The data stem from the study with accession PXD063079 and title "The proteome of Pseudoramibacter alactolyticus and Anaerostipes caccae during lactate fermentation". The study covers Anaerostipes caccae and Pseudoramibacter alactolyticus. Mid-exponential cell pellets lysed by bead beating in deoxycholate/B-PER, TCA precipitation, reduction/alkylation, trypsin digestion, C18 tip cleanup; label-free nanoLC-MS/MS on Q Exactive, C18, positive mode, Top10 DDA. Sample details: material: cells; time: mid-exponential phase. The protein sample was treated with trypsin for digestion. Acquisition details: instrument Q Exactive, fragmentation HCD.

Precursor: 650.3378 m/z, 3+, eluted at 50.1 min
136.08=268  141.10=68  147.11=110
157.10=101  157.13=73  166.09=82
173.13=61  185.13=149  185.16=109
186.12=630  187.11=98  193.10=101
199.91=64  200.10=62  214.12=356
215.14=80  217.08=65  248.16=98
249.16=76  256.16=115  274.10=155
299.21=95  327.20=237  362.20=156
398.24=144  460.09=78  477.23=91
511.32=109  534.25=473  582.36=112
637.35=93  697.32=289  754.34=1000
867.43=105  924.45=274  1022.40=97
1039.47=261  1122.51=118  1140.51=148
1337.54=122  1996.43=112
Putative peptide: NVIALAAGVTDGLGYGDNTK
Conf.: 0.99
Modified residues: none; Formula: C84H137N23O30; Explained intensity: 82%; Cleavages seen: 16 of 19; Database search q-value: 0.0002; From protein: Glycerol-3-phosphate dehydrogenase [NAD(P)+] (gpsA, B0MEA8); Protein positions: 190-209; Species: Anaerostipes caccae; Neutral mass: 1947.992 Da; Residues the ladder does not order: N1-V2, A7-V9
Assignments:
136.08=268(imm(Y))  141.10=68(unknown)  147.11=110(y1)
157.10=101(internal GV)  157.13=73(internal IA-CO)  166.09=82(unknown)
173.13=61(unknown)  185.13=149(internal IA)  185.16=109(unknown)
186.12=630(a2)  187.11=98(unknown)  193.10=101(unknown)
199.91=64(unknown)  200.10=62(internal AAG)  214.12=356(b2)
215.14=80(unknown)  217.08=65(internal TD)  248.16=98(y2)
249.16=76(unknown)  256.16=115(internal ALA)  274.10=155(internal TDG)
299.21=95(a3)  327.20=237(b3)  362.20=156(y3)
398.24=144(b4)  460.09=78(unknown)  477.23=91(y4)
511.32=109(b5)  534.25=473(y5)  582.36=112(b6)
637.35=93(unknown)  697.32=289(y6)  754.34=1000(y7)
867.43=105(y8)  924.45=274(y9)  1022.40=97(unknown)
1039.47=261(y10)  1122.51=118(y11-H2O)  1140.51=148(y11)
1337.54=122(unknown)  1996.43=112(unknown)